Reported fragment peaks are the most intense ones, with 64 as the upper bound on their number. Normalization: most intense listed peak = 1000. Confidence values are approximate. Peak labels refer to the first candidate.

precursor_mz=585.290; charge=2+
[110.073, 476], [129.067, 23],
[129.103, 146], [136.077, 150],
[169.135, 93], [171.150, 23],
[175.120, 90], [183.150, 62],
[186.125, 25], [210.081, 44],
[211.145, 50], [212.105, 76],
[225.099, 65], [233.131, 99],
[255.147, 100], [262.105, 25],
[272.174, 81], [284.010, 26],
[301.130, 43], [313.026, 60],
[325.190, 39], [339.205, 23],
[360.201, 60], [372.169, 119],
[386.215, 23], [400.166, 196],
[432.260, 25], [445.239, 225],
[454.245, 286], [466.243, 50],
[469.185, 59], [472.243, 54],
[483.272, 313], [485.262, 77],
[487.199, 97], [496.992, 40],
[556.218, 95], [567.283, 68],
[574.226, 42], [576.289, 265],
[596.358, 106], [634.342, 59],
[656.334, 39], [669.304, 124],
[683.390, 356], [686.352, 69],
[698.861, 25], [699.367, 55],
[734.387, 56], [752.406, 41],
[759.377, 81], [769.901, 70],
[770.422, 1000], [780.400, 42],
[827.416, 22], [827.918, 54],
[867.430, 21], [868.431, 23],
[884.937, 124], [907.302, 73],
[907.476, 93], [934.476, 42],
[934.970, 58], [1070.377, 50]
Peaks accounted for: 110.073 = Imm-H; 136.077 = Imm-Y; 175.120 = y1; 183.150 = int LP-CO; 211.145 = int LP; 212.105 = int PN; 225.099 = int HS; 255.147 = y2-NH3; 272.174 = y2; 301.130 = int YH; 325.190 = int LPN; 372.169 = a3; 386.215 = y3; 400.166 = b3; 445.239 = y8-H2O++; 454.245 = y8++; 466.243 = y4-NH3; 469.185 = b4-H2O; 483.272 = y4; 487.199 = b4; 556.218 = b5-H2O; 574.226 = b5; 576.289 = p-H2O++; 596.358 = y5; 669.304 = b6-H2O; 683.390 = y6; 752.406 = y7-H2O; 770.422 = y7; 907.476 = y8
Proposed sequence: [+42.0106]-GYHSSLPNPR (confidence 99%)
Modified residues: acetylation on the N-terminus; Formula: C51H76N16O16; Monoisotopic mass: 1168.5625 Da; Protein: Semaphorin-7A (SEMA7A, O75326); Protein's organism: Homo sapiens; Neutral mass: 1168.565 Da; Residues the ladder does not order: G1-Y2

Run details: The sample analysed here came from Homo sapiens. Peptides were produced with trypsin as the protease. For these spectra the fragmentation method was HCD.